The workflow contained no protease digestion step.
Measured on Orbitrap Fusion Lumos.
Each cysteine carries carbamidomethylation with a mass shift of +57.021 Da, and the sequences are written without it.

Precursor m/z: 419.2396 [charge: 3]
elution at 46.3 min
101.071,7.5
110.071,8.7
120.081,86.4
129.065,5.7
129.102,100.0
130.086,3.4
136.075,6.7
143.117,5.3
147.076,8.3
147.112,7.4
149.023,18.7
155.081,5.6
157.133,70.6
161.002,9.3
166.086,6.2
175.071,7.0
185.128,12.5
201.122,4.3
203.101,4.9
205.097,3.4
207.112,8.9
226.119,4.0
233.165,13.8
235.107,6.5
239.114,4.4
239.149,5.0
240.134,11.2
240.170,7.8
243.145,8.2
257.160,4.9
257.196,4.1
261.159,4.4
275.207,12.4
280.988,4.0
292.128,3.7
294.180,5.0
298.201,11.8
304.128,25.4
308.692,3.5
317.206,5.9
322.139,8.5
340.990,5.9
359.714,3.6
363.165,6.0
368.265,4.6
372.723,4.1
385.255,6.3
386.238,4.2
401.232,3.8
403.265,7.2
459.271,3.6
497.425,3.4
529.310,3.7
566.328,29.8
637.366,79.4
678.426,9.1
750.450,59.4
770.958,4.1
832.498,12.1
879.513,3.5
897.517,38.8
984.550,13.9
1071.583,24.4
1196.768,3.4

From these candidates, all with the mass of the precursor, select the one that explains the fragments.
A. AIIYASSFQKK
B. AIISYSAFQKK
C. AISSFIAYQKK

C, that is, AISSFIAYQKK. b and y ions matched: 6 for A, 5 for B and 10 for C.

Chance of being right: 99%
Fragment assignments:
- y1-H2O, 129.102
- immonium F, 120.081
- y5, 637.366
- a2, 157.133
- y6, 750.450
- y7, 897.517
- y4, 566.328
- SSF-H2O internal, 304.128
- y9, 1071.583
- y8, 984.550
- FI-CO internal, 233.165
- b2, 185.128
- y2, 275.207
- SF-CO internal, 207.112
- SSF internal, 322.139
- SS-CO internal, 147.076
- immonium Q, 101.071
- y1, 147.112
- y3, 403.265
- SS internal, 175.071
- immonium Y, 136.075
- SF internal, 235.107
- y3-H2O, 385.255
- AYQ internal, 363.165
- QK internal, 257.160
- FI internal, 261.159
- IS internal, 201.122
- y3-NH3, 386.238
- y2-H2O, 257.196
- YQ internal, 292.128
- y1-NH3, 130.086